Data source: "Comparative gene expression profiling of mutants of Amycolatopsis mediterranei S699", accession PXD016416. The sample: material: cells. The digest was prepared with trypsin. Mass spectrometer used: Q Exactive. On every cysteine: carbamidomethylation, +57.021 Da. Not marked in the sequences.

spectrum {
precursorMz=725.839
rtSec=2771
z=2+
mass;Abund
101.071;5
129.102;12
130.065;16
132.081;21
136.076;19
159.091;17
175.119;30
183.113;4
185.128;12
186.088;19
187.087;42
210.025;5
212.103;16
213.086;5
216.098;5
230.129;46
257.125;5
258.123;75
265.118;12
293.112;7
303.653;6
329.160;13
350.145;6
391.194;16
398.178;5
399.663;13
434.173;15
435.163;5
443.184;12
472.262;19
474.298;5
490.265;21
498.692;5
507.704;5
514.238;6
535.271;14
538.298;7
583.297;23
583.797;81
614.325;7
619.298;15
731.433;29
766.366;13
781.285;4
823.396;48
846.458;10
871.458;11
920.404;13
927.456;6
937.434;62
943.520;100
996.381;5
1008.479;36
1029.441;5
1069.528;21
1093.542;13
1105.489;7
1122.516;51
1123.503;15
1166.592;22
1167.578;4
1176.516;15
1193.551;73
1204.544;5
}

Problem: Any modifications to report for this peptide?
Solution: No.

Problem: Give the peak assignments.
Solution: 159.091 -> immonium W, 175.119 -> y1, 186.088 -> int. AN, 230.129 -> a2, 257.125 -> int. ANA, 258.123 -> b2, 329.160 -> b3, 391.194 -> y3, 490.265 -> y4, 514.238 -> b5, 619.298 -> y5, 766.366 -> y6, 823.396 -> y7, 920.404 -> y8-NH3, 937.434 -> y8, 1008.479 -> y9, 1105.489 -> y10-NH3, 1122.516 -> y10, 1176.516 -> y11-NH3, 1193.551 -> y11

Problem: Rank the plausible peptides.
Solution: AWANANGFEVSER
Chance of being right: 99%

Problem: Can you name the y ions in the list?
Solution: y1, y3, y4, y5, y6, y7, y8, y9, y10 and y11.